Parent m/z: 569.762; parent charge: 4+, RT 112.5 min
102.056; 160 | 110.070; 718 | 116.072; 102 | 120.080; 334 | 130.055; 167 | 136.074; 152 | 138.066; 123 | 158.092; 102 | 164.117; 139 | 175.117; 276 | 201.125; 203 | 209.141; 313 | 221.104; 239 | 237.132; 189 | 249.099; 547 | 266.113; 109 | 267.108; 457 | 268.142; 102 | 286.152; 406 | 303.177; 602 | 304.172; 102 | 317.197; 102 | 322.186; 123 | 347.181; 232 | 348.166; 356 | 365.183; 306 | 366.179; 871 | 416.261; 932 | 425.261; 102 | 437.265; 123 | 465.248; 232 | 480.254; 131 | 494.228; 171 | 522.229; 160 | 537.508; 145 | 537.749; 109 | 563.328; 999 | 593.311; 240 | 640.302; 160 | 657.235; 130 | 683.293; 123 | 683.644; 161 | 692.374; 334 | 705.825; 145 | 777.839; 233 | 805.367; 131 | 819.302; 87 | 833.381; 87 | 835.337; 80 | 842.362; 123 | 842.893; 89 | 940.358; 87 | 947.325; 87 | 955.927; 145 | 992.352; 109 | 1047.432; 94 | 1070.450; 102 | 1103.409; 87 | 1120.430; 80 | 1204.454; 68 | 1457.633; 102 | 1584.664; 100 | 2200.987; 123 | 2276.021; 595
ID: VEHVQPSRC(+305.07)NEEFLQR (0.80); alternatively something unlisted (0.20)
Peak assignments: 563.328 -> y(4); 416.261 -> y(3); 366.179 -> b(3); 110.070 -> H immonium; 303.177 -> y(2); 2276.021 -> precursor; 249.099 -> internal EH-H2O; 267.108 -> internal EH; 286.152 -> y(2)-NH3; 348.166 -> b(3)-H2O; 120.080 -> F immonium; 692.374 -> y(5); 175.117 -> y(1); 593.311 -> b(5); 465.248 -> b(4); 201.125 -> a(2); 102.056 -> E immonium; 955.927 -> y(13)++; 842.362 -> y(11)++; 992.352 -> internal PSRC(+305.07)NE; 158.092 -> y(1)-NH3; 1584.664 -> b(11)

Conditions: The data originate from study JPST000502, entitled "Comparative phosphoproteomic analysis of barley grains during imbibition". Sample details: organism: Hordeum vulgare; strain: Golden Promise; material: embryo; extract: phosphopeptide enrichment (HAMMOC, titania). Protease used: trypsin. Tandem mass spectra were obtained on TripleTOF 5600.